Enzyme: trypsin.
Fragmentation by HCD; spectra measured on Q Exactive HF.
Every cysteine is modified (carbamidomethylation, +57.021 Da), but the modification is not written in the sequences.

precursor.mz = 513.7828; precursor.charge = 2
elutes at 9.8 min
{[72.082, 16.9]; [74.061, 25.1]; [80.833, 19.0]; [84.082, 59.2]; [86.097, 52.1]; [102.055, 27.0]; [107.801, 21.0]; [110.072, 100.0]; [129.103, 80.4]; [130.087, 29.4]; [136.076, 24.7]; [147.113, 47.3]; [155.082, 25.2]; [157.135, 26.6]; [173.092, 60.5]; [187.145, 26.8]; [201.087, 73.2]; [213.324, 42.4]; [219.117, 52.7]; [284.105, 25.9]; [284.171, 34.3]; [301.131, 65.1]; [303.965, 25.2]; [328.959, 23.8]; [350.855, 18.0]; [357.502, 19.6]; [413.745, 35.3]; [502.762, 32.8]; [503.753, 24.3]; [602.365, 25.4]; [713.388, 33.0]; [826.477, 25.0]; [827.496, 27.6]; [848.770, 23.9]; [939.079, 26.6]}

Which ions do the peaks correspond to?
* 147.113 = y1
* 284.171 = y2
* 713.388 = y6
* 826.477 = y7
* 413.745 = y7++
* 201.087 = b2
* 129.103 = y1-H2O
* 130.087 = y1-NH3
* 173.092 = a2
* 72.082 = imm. V
* 84.082 = imm. K-NH3
* 86.097 = imm. L/I
* 102.055 = imm. E
* 110.072 = imm. H

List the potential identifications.
1. AELSDKVHK | very strong, 99%